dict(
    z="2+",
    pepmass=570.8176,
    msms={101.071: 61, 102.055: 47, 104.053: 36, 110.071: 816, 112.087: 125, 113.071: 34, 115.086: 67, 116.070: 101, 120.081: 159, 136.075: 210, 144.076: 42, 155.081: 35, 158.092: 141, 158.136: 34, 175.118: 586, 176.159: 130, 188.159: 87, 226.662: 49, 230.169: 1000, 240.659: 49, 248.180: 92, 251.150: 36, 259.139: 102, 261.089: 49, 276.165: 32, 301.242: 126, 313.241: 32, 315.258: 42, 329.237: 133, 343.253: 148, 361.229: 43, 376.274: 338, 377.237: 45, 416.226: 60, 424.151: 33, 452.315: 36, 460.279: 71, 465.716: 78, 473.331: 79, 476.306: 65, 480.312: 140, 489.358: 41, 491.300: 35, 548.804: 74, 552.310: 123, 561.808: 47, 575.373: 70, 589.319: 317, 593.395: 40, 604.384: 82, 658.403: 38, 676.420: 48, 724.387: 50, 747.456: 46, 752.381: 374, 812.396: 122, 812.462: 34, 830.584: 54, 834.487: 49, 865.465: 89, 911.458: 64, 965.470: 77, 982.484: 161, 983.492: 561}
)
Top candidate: [TMT6plex]-VMEYITR - 99%
Modifications: a TMT 6/10/11-plex tag on the N-terminus
Monoisotopic mass: 1139.6212 Da
Share of listed intensity explained: 46%
Residues the ladder does not order: none
Annotated peaks:
| m/z | ion |
|---|---|
| 102.055 | immonium E |
| 104.053 | immonium M |
| 112.087 | immonium R-NH3 |
| 136.075 | immonium Y |
| 158.092 | y1-NH3 |
| 175.118 | y1 |
| 230.169 | intact tag |
| 259.139 | y2-NH3 |
| 276.165 | y2 |
| 301.242 | a1 |
| 329.237 | b1 |
| 424.151 | int MEY |
| 460.279 | b2 |
| 552.310 | y4 |
| 561.808 | precursor-H2O 2+ |
| 589.319 | b3 |
| 724.387 | a4 |
| 752.381 | b4 |
| 812.396 | y6 |
| 865.465 | b5 |

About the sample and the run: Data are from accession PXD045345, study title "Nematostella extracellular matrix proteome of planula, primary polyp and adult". Sample: Nematostella vectensis. Sample details: material: decellularized mesoglea (extracellular matrix). Proteins were subjected to digestion with trypsin. Instrument used: Q Exactive.